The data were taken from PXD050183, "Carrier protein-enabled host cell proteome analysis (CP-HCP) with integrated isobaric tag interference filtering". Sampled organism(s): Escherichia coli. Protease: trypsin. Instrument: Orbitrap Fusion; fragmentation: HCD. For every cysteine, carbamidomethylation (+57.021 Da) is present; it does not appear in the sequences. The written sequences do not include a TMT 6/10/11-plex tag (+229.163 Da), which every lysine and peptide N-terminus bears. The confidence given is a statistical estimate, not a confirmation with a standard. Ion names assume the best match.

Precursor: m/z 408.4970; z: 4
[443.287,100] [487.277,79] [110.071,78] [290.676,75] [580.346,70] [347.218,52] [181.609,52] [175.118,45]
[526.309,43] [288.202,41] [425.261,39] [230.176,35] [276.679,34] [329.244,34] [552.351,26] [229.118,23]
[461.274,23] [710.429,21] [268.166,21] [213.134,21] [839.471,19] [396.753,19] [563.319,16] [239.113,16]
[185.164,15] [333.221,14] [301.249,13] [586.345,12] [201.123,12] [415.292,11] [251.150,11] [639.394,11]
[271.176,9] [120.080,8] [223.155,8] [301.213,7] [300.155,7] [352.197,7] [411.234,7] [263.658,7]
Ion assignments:
ion	m/z
b2	443.287
H immonium	110.071
b3++	290.676
b3	580.346
b4++	347.218
y1	175.118
y4	526.309
y2	288.202
y3	425.261
b1	329.244
a3	552.351
internal VE	229.118
b6++	461.274
y6	710.429
y3++	213.134
y7	839.471
b5++	396.753
b3-NH3	563.319
internal TH	239.113
internal VE-CO	201.123
a2	415.292
internal HL	251.150
y5	639.394
y2-NH3	271.176
internal HL-CO	223.155
internal VEA	300.155
internal LTH	352.197
y7-H2O++	411.234
y4++	263.658
Proposed peptide: VNHLVEALTHLR
ID confidence: 99%
Modified residues: only the fixed ones | Calculated monoisotopic mass: 1629.9518 Da | Error: +4.4 ppm | Explained intensity: 75% | Bonds covered: 11 of 11 | Species: Escherichia coli | Stretches of unproven order: none